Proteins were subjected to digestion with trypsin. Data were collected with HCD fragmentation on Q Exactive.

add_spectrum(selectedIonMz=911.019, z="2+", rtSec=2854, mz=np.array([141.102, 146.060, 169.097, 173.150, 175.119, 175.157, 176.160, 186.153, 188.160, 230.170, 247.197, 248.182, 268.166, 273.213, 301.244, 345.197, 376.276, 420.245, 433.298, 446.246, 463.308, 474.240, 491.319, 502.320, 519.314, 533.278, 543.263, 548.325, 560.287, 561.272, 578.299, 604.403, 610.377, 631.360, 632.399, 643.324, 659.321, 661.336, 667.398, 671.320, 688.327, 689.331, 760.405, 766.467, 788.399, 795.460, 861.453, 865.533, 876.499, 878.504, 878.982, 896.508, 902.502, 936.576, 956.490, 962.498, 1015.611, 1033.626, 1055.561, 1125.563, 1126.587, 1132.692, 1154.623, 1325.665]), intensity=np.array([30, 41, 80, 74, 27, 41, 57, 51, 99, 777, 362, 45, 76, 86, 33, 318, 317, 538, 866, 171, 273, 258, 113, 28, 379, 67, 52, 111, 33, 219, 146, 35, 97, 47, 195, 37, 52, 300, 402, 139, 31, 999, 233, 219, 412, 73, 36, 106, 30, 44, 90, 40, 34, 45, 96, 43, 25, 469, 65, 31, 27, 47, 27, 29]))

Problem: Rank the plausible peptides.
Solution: (tmt)-DESQVPAVVGFSK(tmt)
Estimated probability: 0.90
Other candidates: n/a

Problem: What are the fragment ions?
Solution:
b4	689.331
whole tag	230.170
y8	1033.626
b5	788.399
y4	667.398
b1	345.197
y1	376.276
a4	661.336
y2	463.308
b2	474.240
a5	760.405
b3	561.272
y5	766.467
a2	446.246
b4-H2O	671.320
y6	865.533
y3	610.377
b7	956.490
internal PA	169.097
internal VPA	268.166
a3	533.278
b8	1055.561
b3-H2O	543.263
y9	1132.692
y7	936.576
precursor-NH3²⁺	902.502
internal PA-CO	141.102
b9	1154.623
y8-H2O	1015.611

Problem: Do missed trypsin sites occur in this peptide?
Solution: Count: 0.

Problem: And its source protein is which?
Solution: Nidogen-1 (Nid1, P10493), residues 211 to 223.